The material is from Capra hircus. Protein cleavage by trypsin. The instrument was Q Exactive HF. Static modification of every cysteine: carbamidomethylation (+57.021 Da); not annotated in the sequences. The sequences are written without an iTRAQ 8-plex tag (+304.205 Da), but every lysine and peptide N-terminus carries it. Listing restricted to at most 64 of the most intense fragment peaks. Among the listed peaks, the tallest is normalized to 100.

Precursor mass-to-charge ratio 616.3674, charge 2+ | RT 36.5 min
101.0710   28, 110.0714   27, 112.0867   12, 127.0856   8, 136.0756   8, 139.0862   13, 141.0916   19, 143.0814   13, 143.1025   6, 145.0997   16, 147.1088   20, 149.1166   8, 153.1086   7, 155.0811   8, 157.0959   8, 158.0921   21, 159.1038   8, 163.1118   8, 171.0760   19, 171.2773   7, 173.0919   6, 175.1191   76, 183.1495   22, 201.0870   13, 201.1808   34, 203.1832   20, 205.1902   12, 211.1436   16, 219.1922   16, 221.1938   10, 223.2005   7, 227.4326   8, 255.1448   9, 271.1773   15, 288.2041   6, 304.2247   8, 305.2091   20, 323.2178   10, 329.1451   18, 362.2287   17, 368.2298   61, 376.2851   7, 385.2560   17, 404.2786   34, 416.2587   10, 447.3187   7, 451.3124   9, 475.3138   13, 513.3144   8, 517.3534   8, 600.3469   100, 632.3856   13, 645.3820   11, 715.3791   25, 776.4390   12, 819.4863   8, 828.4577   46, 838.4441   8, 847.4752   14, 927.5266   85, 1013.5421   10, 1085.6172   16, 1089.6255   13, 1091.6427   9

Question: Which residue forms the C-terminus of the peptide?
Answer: Arginine (R)

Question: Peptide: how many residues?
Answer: 9 residues.

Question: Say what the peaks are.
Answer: 175.12 y1, 288.20 y2, 385.26 y3, 513.31 y5, 600.35 y6, 715.38 y7, 828.46 y8, 404.28 b1, 632.39 b3, 776.44 b5, 847.48 b6, 158.09 y1-NH3, 271.18 y2-NH3, 368.23 y3-NH3, 376.29 a1, 819.49 a6, 112.09 imm R-NH3

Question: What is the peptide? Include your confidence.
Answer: VLDSGAPIR
Chance of being right: 99%

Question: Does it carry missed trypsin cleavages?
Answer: Missed cleavages: none.

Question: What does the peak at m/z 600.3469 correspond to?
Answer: That's y6 at m/z 600.3469, in other words the last 6 residues (SGAPIR), charge 1+.

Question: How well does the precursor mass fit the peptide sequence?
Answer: The computed m/z is 616.3692; the error is therefore -3.0 ppm.